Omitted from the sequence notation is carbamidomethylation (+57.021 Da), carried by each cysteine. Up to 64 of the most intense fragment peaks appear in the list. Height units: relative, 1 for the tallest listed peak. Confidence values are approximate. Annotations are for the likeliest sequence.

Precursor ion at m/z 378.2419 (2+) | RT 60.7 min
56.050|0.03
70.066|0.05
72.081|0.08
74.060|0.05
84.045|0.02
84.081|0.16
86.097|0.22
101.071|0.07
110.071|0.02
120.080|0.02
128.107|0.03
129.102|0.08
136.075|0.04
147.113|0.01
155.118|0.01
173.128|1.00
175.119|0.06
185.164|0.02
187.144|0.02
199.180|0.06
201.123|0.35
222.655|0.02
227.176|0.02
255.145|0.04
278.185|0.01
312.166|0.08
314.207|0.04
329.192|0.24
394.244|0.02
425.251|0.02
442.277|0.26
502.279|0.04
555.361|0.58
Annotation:
m/z 175.119: y1 +R
m/z 329.192: y3 +GP
m/z 442.277: y4 +L
m/z 555.361: y5 +L
m/z 278.185: y5^2
m/z 201.123: b2 +TV
m/z 314.207: b3 +L
m/z 255.145: y2-NH3
m/z 312.166: y3-NH3
m/z 425.251: y4-NH3
m/z 74.060: a1
m/z 173.128: a2
m/z 199.180: internal LL-CO
m/z 227.176: internal LL
m/z 70.066: Imm-P
m/z 72.081: Imm-V
m/z 86.097: Imm-L/I
Proposed peptide: TVLLGPR
Est. probability: 99%
Molecular formula: C34H62N10O9
Monoisotopic mass: 754.4701 Da
Precursor error: -1.2 ppm
Bonds covered: 4 of 6
From protein: Bifunctional glutamate/proline--tRNA ligase (GluProRS, P28668)
Measured neutral mass: 754.469 Da

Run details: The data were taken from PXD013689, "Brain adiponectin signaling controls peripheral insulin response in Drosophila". The material is from Drosophila melanogaster. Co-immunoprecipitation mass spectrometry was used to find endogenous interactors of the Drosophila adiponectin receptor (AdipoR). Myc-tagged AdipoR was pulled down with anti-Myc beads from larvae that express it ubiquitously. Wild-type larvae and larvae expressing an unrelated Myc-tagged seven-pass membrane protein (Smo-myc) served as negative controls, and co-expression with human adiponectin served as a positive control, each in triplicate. Sample details: material: whole larvae lysate; extract: anti-Myc immunoprecipitation. Digestion of the proteins employed trypsin. The measurements were made on Q Exactive.